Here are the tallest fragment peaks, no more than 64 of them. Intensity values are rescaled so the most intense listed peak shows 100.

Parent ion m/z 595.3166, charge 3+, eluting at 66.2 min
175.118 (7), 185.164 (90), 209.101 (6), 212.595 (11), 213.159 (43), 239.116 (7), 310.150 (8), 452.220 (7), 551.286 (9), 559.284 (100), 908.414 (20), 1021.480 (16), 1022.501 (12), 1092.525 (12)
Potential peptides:
* VIVAATHAIFSDPASER - probable
Elemental formula: C79H126N22O25
Theoretical neutral mass: 1782.9264 Da
Error: +0.9 ppm
Intensity explained: 87%
Backbone bonds with an ion: 6 of 16
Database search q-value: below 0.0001
Order taken from the database: V1-I2, V3-H7, F10-D12, P13-E16
Assignments: 175.118 = y1 +R; 559.284 = y5; 908.414 = y8 +FSD; 1021.480 = y9 +I; 1092.525 = y10 +A; 213.159 = b2 +VI; 185.164 = a2; 209.101 = int. HA; 310.150 = int. ATH

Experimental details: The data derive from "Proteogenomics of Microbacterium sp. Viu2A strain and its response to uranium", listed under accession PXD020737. The biological material was derived from Microbacterium sp. Sample conditions: strain: Viu2A. Proteins were proteolysed with trypsin. Acquired on Q Exactive HF.